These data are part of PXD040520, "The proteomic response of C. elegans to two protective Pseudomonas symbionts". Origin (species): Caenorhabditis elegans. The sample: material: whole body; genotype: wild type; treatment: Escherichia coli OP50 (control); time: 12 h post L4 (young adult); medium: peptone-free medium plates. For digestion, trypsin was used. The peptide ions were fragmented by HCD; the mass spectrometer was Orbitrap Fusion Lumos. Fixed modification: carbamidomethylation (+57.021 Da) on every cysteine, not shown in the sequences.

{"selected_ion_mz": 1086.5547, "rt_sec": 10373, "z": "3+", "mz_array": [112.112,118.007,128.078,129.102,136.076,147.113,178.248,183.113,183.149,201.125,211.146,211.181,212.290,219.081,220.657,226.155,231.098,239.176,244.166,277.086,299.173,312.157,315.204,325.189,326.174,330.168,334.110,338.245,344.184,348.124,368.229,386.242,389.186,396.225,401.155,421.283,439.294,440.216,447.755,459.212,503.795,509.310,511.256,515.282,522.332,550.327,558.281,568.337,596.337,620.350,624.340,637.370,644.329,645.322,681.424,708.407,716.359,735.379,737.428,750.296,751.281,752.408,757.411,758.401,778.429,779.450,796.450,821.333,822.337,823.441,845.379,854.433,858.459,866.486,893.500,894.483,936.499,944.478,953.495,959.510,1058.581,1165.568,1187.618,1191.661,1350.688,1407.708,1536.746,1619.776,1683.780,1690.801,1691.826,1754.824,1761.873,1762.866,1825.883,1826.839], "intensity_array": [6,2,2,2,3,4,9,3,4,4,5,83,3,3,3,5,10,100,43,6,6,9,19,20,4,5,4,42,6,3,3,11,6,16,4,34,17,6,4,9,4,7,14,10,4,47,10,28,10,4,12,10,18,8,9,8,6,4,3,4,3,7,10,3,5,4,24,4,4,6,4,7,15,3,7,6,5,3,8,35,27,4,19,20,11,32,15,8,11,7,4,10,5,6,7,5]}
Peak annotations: [(239.176, "b2"), (211.181, "a2"), (550.327, "b5-H2O"), (244.166, "y2"), (338.245, "b3"), (959.510, "y9"), (421.283, "b4-H2O"), (1407.708, "y13"), (568.337, "b5"), (1058.581, "y10"), (796.450, "b7"), (325.189, "internal PIN"), (1191.661, "b11"), (1187.618, "y11"), (315.204, "y3"), (644.329, "y6"), (439.294, "b4"), (396.225, "internal PINA"), (858.459, "y8"), (1536.746, "y14"), (386.242, "y4"), (1683.780, "y15"), (1350.688, "y12"), (515.282, "y5"), (231.098, "internal TE"), (757.411, "y7"), (637.370, "internal PINALQ"), (1754.824, "y16"), (459.212, "internal TEID"), (681.424, "b6"), (312.157, "internal VTE-H2O"), (893.500, "b8"), (1825.883, "y17"), (509.310, "internal PINAL"), (277.086, "internal M[Oxidation]E"), (440.216, "internal DPIN"), (1762.866, "y17-CH4SO+i"), (299.173, "internal INA"), (344.184, "internal TEI"), (330.168, "internal VTE"), (226.155, "y2-H2O"), (1761.873, "y17-CH4SO"), (211.146, "internal PI"), (778.429, "b7-H2O"), (201.125, "internal VT"), (147.113, "y1"), (334.110, "internal M[Oxidation]EG"), (183.149, "internal PI-CO"), (326.174, "internal IDP"), (183.113, "internal VT-H2O"), (368.229, "y4-H2O"), (219.081, "internal AM[Oxidation]"), (348.124, "internal AM[Oxidation]E"), (136.076, "Y immonium"), (129.102, "y1-H2O")]
Suggested sequence: [Delta:H(2)C(2)]-VIVTEIDPINALQAAM[Oxidation]EGYEVTTLEEAAPK - 90%
PTMs: an acetaldehyde adduct on the N-terminus and oxidation on M16
Monoisotopic mass: 3256.6425 Da
Precursor mass error: -0.1 ppm
Source protein: Adenosylhomocysteinase (ahcy-1, P27604)
Residues: 241-270
Species: Caenorhabditis elegans
Observed mass: 3256.642 Da